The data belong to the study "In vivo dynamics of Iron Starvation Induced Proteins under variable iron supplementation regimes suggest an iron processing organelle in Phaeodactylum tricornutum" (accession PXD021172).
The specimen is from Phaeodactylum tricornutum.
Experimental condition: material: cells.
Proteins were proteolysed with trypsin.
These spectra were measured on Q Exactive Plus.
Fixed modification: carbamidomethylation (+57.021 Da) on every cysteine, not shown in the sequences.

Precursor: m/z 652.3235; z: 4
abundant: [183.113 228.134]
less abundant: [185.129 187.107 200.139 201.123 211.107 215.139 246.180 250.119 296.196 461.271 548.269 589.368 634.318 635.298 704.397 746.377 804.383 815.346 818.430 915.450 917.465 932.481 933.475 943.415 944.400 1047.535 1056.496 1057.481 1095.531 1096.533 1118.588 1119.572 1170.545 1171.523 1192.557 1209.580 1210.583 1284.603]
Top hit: LNLEDN[Deamidated]DRDVVINYNNDKTNVK
Match confidence: more likely than not, 80%
Precursor neutral mass: 2605.265 Da
Fragment annotation:
y2 246.180
y4 461.271
y5 589.368
y6 704.397
y7 818.430
y8 932.481
y9 1095.531
y9 2+ 548.269
y10 1209.580
b2 228.134
b7 815.346
b11 1284.603
y8-NH3 915.450
y10-NH3 1192.557
b2-NH3 211.107
b16-NH3 2+ 943.415
a2 200.139
y9 iso1 1096.533
y10 iso1 1210.583